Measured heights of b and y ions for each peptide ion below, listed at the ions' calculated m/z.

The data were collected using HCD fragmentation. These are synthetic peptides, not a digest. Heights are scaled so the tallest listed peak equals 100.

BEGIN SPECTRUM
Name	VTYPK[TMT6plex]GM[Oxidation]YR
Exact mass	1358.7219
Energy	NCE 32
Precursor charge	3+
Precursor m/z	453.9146
175.119; 11 "y1" / 201.123; 12 "b2" / 338.182; 3 "y2"
450.252; 11 "y5^2" / 498.779; 100 "y6^2" / 542.239; 7 "y4"
580.310; 46 "y7^2" / 630.834; 30 "y8^2"
END SPECTRUM

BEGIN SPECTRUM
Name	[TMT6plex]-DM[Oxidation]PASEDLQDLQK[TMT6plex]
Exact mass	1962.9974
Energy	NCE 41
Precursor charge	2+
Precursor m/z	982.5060
345.197; 100 "b1" / 376.276; 46 "y1" / 487.298; 8 "y6^2"
492.233; 9 "b2" / 504.334; 28 "y2" / 617.418; 44 "y3"
660.322; 3 "b4" / 732.445; 15 "y4" / 747.354; 1 "b5"
860.504; 8 "y5" / 973.588; 11 "y6" / 991.424; 3 "b7"
1088.615; 4 "y7" / 1217.657; 3 "y8" / 1304.690; 3 "y9"
1472.779; 4 "y11"
END SPECTRUM

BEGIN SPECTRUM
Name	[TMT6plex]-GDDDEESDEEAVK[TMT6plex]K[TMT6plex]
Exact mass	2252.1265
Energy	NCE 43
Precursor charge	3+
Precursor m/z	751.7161
287.192; 20 "b1" / 367.270; 11 "y2^2" / 376.276; 89 "y1"
402.219; 56 "b2" / 416.805; 13 "y3^2" / 452.323; 28 "y4^2"
516.845; 15 "y5^2" / 517.246; 78 "b3" / 581.366; 23 "y6^2"
632.273; 100 "b4" / 638.879; 3 "y7^2" / 682.395; 3 "y8^2"
733.534; 20 "y2" / 761.315; 36 "b5" / 832.602; 9 "y3"
890.358; 20 "b6" / 903.639; 13 "y4" / 939.436; 4 "b13^2"
977.390; 7 "b7" / 1092.417; 32 "b8" / 1221.459; 8 "b9"
1350.502; 9 "b10" / 1421.539; 5 "b11" / 1520.607; 4 "b12"
END SPECTRUM

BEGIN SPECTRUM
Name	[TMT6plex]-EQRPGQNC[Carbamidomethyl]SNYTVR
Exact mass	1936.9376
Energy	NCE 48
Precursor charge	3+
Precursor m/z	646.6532
175.119; 100 "y1" / 274.187; 17 "y2" / 322.190; 10 "b3^2"
359.213; 51 "b1" / 375.235; 16 "y3" / 399.227; 6 "b5^2"
463.256; 15 "b6^2" / 487.271; 38 "b2" / 520.278; 26 "b7^2"
538.298; 13 "y4" / 600.293; 10 "b8^2" / 643.372; 6 "b3"
643.809; 12 "b9^2" / 648.294; 3 "y11^2" / 652.341; 13 "y5"
700.831; 43 "b10^2" / 739.373; 15 "y6" / 782.362; 3 "b11^2"
790.373; 5 "y13^2" / 797.447; 2 "b5" / 882.420; 6 "b13^2"
899.404; 12 "y7" / 925.505; 2 "b6" / 1013.447; 9 "y8"
1198.527; 7 "y10" / 1295.580; 15 "y11"
END SPECTRUM

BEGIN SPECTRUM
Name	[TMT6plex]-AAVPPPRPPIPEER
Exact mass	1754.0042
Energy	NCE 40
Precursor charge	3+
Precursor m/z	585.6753
175.119; 40 "y1" / 301.207; 15 "b1" / 304.162; 44 "y2"
372.244; 51 "b2" / 419.227; 7 "y7^2" / 459.790; 17 "b7^2"
471.313; 100 "b3" / 508.316; 2 "b8^2" / 530.257; 13 "y4"
545.804; 1 "y9^2" / 568.366; 3 "b4" / 594.330; 4 "y10^2"
613.385; 9 "b10^2" / 642.857; 23 "y11^2" / 692.391; 2 "y12^2"
726.432; 7 "b12^2" / 727.909; 4 "y13^2" / 740.394; 12 "y6"
790.954; 3 "b13^2" / 837.446; 50 "y7" / 1187.653; 2 "y10"
1284.706; 3 "y11"
END SPECTRUM

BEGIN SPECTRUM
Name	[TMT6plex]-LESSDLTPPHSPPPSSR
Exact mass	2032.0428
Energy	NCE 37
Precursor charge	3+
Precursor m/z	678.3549
175.119; 12 "y1" / 262.151; 1 "y2" / 272.148; 4 "y5^2"
320.674; 4 "y6^2" / 343.254; 9 "b1" / 432.720; 8 "y8^2"
446.236; 7 "y4" / 472.297; 13 "b2" / 481.246; 7 "y9^2"
529.773; 29 "y10^2" / 543.289; 15 "y5" / 559.329; 7 "b3"
580.296; 5 "y11^2" / 640.341; 79 "y6" / 646.361; 9 "b4"
653.846; 2 "b10^2" / 697.362; 4 "b11^2" / 727.373; 46 "y7"
761.388; 100 "b5" / 864.432; 18 "y8" / 874.472; 37 "b6"
929.973; 1 "b16^2" / 961.485; 29 "y9" / 975.520; 35 "b7"
1058.538; 14 "y10" / 1159.585; 1 "y11"
END SPECTRUM

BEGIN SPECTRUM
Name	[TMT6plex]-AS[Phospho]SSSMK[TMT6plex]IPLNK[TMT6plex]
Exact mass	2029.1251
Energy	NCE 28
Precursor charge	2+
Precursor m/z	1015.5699
301.207; 10 "b1" / 376.276; 21 "y1" / 468.206; 6 "b2"
490.319; 15 "y2" / 603.403; 2 "y3" / 700.456; 100 "y4"
781.971; 15 "y10^2" / 813.540; 17 "y5" / 865.470; 3 "y11^2"
1170.797; 5 "y6" / 1217.600; 9 "b7" / 1301.838; 4 "y7"
1330.684; 19 "b8" / 1388.870; 6 "y8" / 1475.902; 3 "y9"
1562.934; 5 "y10" / 1654.864; 3 "b11"
END SPECTRUM